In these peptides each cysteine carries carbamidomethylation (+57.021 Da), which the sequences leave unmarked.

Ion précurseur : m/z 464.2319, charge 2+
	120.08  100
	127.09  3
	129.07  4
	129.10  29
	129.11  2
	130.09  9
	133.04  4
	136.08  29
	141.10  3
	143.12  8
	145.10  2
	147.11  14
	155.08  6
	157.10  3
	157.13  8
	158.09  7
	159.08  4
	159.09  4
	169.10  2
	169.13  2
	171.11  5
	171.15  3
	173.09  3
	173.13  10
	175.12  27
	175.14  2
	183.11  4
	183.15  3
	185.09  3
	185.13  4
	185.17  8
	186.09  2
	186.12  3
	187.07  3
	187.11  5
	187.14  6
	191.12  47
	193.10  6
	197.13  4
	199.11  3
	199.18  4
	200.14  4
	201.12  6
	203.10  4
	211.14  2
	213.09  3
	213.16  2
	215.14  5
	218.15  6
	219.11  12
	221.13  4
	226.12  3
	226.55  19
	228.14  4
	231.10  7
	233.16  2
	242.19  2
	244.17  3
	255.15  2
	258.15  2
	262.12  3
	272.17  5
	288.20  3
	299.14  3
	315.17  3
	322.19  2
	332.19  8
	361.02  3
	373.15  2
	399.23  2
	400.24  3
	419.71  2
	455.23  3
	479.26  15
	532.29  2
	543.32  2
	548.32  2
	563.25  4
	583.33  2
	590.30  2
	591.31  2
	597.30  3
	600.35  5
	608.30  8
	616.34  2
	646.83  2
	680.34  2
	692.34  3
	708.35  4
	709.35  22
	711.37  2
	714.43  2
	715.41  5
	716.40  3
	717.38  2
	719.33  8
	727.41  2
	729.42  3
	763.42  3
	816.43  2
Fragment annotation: 147.11 y1, 218.15 y2, 332.19 y3, 479.26 y4, 608.30 y5, 709.35 y6, 219.11 b2, 129.10 y1-H2O, 130.09 y1-NH3, 200.14 y2-H2O, 201.12 y2-NH3, 315.17 y3-NH3, 590.30 y5-H2O, 419.71 y7-H2O²⁺, 191.12 a2, 455.23 precursor-H2O²⁺, 158.09 internal NA-CO, 186.09 internal NA, 203.10 internal TE-CO, 213.09 internal TE-H2O, 231.10 internal TE, 262.12 internal FN, 120.08 imm(F)
Matches:
#1 AFTEFNAK (confidence 0.99)
Modified residues: none | Elemental formula: C43H62N10O13 | Explained intensity: 49% | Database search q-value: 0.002 | Order not fixed by the main ion series: A1-F2

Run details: Experimental condition: material: tomb wall material. Digestion protease: trypsin. Instrument = Orbitrap Exploris 480.